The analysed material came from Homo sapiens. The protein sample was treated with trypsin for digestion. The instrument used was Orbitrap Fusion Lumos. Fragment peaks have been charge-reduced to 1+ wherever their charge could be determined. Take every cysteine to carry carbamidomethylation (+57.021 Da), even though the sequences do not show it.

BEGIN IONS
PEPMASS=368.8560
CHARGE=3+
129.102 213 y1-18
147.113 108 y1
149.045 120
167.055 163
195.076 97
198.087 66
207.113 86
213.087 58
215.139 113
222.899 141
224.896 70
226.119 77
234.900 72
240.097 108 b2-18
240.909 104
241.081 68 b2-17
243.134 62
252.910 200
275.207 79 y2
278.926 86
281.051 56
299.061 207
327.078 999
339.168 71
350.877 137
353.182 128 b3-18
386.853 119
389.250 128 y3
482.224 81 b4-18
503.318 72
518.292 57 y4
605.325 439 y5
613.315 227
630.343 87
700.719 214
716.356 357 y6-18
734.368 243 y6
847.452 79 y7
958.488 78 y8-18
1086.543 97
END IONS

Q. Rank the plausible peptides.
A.
- QELESENKK (99%)